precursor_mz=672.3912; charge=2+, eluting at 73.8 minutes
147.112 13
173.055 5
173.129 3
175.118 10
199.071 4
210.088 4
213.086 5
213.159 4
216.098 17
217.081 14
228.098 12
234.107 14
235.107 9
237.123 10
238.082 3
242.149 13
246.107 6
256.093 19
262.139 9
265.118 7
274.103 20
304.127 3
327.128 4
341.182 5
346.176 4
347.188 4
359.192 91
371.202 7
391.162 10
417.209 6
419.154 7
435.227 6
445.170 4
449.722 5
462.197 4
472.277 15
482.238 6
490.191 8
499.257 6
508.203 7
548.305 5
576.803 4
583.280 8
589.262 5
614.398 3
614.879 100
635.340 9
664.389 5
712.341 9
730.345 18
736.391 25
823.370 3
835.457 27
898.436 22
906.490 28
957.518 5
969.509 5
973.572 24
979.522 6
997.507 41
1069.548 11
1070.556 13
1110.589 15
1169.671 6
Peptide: DVRPYVVGAIVR
Conf.: highly likely
Modified residues: none
Explained intensity: 22%
Peak annotations: {"y11²⁺": 614.879, "y9": 973.572, "int(GAI)": 242.149, "y1": 175.118, "b3": 371.202, "b11": 1169.671, "b8-NH3²⁺": 435.227, "b9": 957.518, "y6": 614.398}

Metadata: organism=Cricetulus griseus. Conditions of this sample: strain: CHO-K1 (monoclonal antibody producing); material: cells; medium: SFM-II; treatment: 37 °C (no shift). The sample was digested using trypsin. Fragment spectra were generated by HCD and measured on Orbitrap Eclipse.